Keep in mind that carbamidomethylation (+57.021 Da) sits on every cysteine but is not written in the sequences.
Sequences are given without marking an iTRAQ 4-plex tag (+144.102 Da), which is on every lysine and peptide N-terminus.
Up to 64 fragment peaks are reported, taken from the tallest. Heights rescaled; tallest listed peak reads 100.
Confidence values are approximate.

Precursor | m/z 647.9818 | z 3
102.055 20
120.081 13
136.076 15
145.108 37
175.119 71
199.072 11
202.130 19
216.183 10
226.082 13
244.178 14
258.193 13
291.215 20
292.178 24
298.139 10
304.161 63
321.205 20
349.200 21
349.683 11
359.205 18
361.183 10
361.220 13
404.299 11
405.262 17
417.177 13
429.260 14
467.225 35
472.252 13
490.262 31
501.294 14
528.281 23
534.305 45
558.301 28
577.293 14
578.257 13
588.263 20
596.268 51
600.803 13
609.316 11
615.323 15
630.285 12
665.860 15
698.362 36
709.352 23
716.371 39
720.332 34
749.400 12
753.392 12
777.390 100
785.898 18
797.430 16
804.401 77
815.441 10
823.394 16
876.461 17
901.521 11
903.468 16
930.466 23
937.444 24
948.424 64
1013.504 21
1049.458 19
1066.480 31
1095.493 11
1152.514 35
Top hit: FLENEVENNIEYER, near certain
Modified residues: only the fixed ones
Molecular formula: C82[13C]3H128N21[15N]O30
Calculated mass: 1940.9238 Da
Error: -0.1 ppm
Intensity explained: 43%
Protein's organism: Mus musculus
Residues the ladder does not order: N4-E5
Fragment annotation: imm E 102.055, imm F 120.081, imm Y 136.076, whole tag 145.108, y1 175.119, b1 292.178, y2 304.161, b2 405.262, y3 467.225, b3 534.305, y4-H2O 578.257, y4 596.268, y5 709.352, a5 749.400, b5 777.390, y6 823.394, b6 876.461, y7 937.444, y8-NH3 1049.458, y8 1066.480

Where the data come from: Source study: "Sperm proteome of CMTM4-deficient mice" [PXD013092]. The specimen is from Mus musculus. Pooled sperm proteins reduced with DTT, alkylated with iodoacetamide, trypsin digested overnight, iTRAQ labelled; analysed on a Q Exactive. Sample details: material: sperm; itraq mix: Cmtm4 knockout and wild type. The digesting enzyme was trypsin. Acquired on Q Exactive.